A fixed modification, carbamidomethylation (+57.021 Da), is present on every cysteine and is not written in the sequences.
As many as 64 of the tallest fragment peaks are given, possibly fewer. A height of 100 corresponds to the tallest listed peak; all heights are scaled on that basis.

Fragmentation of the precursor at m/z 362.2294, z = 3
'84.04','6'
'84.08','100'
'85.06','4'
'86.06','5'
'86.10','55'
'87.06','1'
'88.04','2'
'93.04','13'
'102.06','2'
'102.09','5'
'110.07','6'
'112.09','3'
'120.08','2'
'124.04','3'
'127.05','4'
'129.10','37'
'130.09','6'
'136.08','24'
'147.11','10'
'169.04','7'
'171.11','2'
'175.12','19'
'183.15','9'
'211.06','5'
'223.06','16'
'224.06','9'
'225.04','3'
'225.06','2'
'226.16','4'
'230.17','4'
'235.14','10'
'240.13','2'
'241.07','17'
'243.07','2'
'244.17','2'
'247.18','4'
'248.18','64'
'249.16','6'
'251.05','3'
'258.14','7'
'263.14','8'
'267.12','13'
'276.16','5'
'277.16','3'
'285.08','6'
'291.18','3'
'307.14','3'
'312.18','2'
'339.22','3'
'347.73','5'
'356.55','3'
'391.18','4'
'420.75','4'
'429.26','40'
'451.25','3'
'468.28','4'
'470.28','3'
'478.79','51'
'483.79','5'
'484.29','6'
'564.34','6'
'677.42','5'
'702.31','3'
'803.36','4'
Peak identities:
mz,ion
175.12,y1
468.28,y3
291.18,y4++
347.73,y5++
429.26,y6++
478.79,y7++
451.25,y3-NH3
564.34,y4-NH3
677.42,y5-NH3
339.22,y5-NH3++
420.75,y6-NH3++
470.28,y7-NH3++
356.55,parent-NH3+++
84.08,K-NH3 immonium
86.10,L/I immonium
110.07,H immonium
112.09,R-NH3 immonium
136.08,Y immonium
Hits:
#1 KVYLIHRR (confidence 0.99)
PTMs: none
Chemical formula: C50H85N17O10
Mass error: -0.1 ppm
Bond coverage: 6 of 7
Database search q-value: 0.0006
Observed mass: 1083.666 Da
Order taken from the database: H6-R7

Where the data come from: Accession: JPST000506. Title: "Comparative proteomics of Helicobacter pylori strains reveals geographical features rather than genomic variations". The sample: organism: Helicobacter pylori. Protein cleavage by trypsin.